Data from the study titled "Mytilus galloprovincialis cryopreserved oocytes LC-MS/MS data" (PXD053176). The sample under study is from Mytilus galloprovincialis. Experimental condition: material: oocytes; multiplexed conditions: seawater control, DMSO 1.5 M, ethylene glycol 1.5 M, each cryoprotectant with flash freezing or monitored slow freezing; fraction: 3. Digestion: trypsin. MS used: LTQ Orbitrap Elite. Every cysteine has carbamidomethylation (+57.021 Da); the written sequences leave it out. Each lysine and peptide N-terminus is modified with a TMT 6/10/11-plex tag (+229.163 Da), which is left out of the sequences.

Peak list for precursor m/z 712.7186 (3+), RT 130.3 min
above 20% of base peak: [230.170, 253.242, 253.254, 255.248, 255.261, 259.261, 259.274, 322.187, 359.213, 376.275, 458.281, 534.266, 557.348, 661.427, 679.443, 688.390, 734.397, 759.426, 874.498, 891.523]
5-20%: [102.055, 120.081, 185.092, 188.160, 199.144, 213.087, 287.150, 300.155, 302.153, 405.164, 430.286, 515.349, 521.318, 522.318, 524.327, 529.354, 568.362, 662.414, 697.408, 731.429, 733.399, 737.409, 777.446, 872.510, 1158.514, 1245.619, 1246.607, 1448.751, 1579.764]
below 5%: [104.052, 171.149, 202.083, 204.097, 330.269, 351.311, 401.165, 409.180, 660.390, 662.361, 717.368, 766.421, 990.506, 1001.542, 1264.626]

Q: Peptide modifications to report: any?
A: No modification to report.

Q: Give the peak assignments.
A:
y1 +K	376.275
y3 +FR	679.443
y5 +PD	891.523
y8 +EED	1264.626
y10 +AL	1448.751
b1 +E	359.213
b2 +V	458.281
b3 +V	557.348
b4 +M	688.390
b5 +A	759.426
b6 +L	872.510
b9 +EED	1245.619
y2-NH3	515.349
y3-NH3	662.414
y4-NH3	777.446
y5-NH3	874.498
a2	430.286
a3	529.354
a4	660.390
a5	731.429
int VV-CO	171.149
int DP-CO	185.092
int VV	199.144
int DP	213.087
int VMA	302.153
imm(E)	102.055
imm(M)	104.052
imm(F)	120.081
whole tag	230.170

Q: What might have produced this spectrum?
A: EVVMALEEDPDFRK
Confidence: 99%

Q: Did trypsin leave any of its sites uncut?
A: Cleavage was missed after R13, for a total of 1.

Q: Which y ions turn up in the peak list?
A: y1, y3, y5, y8 and y10.

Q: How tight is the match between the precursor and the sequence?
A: Calculation gives m/z 712.7186, hence an error of +0.1 ppm.

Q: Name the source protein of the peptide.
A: Nucleobindin (MGAL_10B026134, A0A8B6D388), residues 50 to 63; it is shared, with other genes numbering 1.